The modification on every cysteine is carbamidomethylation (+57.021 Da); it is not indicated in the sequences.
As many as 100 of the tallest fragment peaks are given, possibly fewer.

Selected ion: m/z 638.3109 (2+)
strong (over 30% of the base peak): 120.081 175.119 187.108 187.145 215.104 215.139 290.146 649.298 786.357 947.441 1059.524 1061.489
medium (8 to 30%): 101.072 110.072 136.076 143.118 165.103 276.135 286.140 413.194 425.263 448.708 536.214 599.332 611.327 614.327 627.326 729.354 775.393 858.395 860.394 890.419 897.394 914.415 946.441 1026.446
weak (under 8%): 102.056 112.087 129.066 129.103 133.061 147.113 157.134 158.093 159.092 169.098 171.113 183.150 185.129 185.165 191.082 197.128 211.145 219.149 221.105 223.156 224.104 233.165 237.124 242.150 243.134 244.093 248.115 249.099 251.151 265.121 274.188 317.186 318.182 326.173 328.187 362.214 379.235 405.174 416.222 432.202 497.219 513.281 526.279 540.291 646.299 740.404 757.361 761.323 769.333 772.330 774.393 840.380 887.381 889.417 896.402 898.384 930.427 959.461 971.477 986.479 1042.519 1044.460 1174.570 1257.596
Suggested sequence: TLFQHLMDDR, probability 99%
PTMs: none
Theoretical neutral mass: 1274.6078 Da
Intensity explained: 58%
Protein match: Phosphate-specific transport system accessory protein PhoU (SRIMR7_16395, A0ABY3Z0C0)
Location: 163-172
Protein's organism: Streptomyces rimosus
Measured neutral mass: 1274.607 Da
Labelled peaks:
mz,ion
101.072,immonium Q
110.072,immonium H
112.087,immonium R-NH3
120.081,immonium F
158.093,y(1)-NH3
175.119,y(1)
187.145,a(2)
197.128,b(2)-H2O
215.139,b(2)
223.156,internal HL-CO
251.151,internal HL
276.135,internal FQ
290.146,y(2)
405.174,y(3)
413.194,internal FQH
448.708,y(7)-H2O++
497.219,internal HLMD
526.279,internal LFQH
536.214,y(4)
599.332,a(5)
627.326,b(5)
649.298,y(5)
740.404,b(6)
769.333,y(6)-NH3
786.357,y(6)
896.402,y(7)-H2O
897.394,y(7)-NH3
914.415,y(7)
986.479,b(8)
1044.460,y(8)-NH3
1061.489,y(8)
1174.570,y(9)

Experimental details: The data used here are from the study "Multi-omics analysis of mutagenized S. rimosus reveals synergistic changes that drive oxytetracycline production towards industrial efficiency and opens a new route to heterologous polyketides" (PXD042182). The specimen is from Streptomyces rimosus subsp. rimosus. Protein cleavage by trypsin. Source instrument: Q Exactive HF. Processing: isotope clusters collapsed and converted to charge 1; other peaks left as measured.